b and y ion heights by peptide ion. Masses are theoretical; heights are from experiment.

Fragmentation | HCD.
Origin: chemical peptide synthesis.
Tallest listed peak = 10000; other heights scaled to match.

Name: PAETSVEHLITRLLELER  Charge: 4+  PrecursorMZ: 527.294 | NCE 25
    169.097	2600 = b2
    175.119	630 = y1
    298.140	692 = b3
    426.198	3804 = b8++
    464.949	3416 = y11+++
    482.740	2256 = b9++
    486.219	908 = b5
    569.997	969 = y14+++
    571.848	6055 = y9++
    603.679	4888 = y15+++
    628.390	5811 = y10++
    646.693	10000 = y16+++
    670.372	9814 = y17+++
    696.920	2090 = y11++
    714.330	645 = b7
    761.441	1124 = y12++
    905.015	880 = y15++

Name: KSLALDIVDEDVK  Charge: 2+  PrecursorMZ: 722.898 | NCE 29
    147.113	4886 = y1
    216.134	1915 = b2
    246.181	10000 = y2
    329.218	1490 = b3
    361.208	1788 = y3
    400.255	2998 = b4
    490.251	4027 = y4
    513.340	3563 = b5
    542.798	80 = b10++
    600.311	325 = b11++
    605.278	2941 = y5
    615.335	136 = y11++
    628.366	3173 = b6
    704.346	3884 = y6
    741.451	2825 = b7
    817.430	3960 = y7
    840.519	2543 = b8
    932.457	7931 = y8
    955.546	3281 = b9
    1045.541	6909 = y9
    1084.589	841 = b10
    1116.578	6983 = y10
    1199.615	9131 = b11
    1229.662	5170 = y11
    1298.684	2647 = b12
    1316.694	8415 = y12

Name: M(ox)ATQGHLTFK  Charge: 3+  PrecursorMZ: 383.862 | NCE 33
    147.113	10000 = y1
    219.080	1421 = b2
    254.660	399 = y4++
    294.181	7402 = y2
    320.127	216 = b3
    323.190	2181 = y5++
    351.700	2356 = y6++
    378.179	926 = b7++
    395.229	8018 = y3
    415.730	531 = y7++
    466.253	1027 = y8++
    501.772	368 = y9++
    502.237	1260 = b9++
    505.208	2183 = b5
    508.313	5698 = y4
    642.266	157 = b6
    645.372	1460 = y5
    702.393	4006 = y6
    830.452	486 = y7

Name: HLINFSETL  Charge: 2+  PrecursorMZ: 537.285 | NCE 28
    132.102	4583 = y1
    233.150	8701 = y2
    251.150	2744 = b2
    313.176	294 = b5++
    356.692	811 = b6++
    362.192	366 = y3
    364.234	1493 = b3
    421.214	386 = b7++
    449.224	569 = y4
    471.738	1438 = b8++
    478.277	2418 = b4
    625.346	5356 = b5
    712.378	3408 = b6
    823.420	3374 = y7
    841.420	10000 = b7
    942.468	2896 = b8

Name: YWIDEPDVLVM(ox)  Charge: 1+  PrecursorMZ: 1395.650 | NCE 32
    166.053	3281 = y1
    265.122	4636 = y2
    350.150	10000 = b2
    378.206	1685 = y3
    463.234	1267 = b3
    477.274	1035 = y4
    578.261	1681 = b4
    689.354	3196 = y6
    707.304	2102 = b5
    1018.452	1559 = b8

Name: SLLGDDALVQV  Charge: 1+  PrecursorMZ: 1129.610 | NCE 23
    486.256	770 = b5
    672.320	2695 = b7
    785.404	5776 = b8
    884.472	10000 = b9
    929.494	685 = y9
    1012.531	3506 = b10

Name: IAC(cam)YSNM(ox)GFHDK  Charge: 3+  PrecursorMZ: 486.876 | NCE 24
    147.113	367 = y1
    185.128	2861 = b2
    262.140	565 = y2
    345.159	679 = b3
    399.199	624 = y3
    432.687	222 = y7++
    476.203	948 = y8++
    546.267	237 = y4
    557.735	3008 = y9++
    603.289	1079 = y5
    637.750	10000 = y10++
    673.269	9448 = y11++
    709.297	113 = b6
    750.324	434 = y6
    864.367	652 = y7
    951.399	2001 = y8
    1114.462	883 = y9

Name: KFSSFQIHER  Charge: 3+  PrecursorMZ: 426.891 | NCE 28
    175.119	2064 = y1
    221.114	2092 = y3++
    276.171	445 = b2
    277.656	846 = y4++
    304.162	2678 = y2
    341.685	573 = y5++
    415.219	2717 = y6++
    441.220	10000 = y3
    450.235	1143 = b4
    458.735	3386 = y7++
    502.251	8140 = y8++
    554.305	6377 = y4
    575.786	8179 = y9++
    597.303	1398 = b5
    682.363	3059 = y5
    725.362	1311 = b6
    829.432	1504 = y6
    838.446	439 = b7
    916.464	1901 = y7
    1003.496	1060 = y8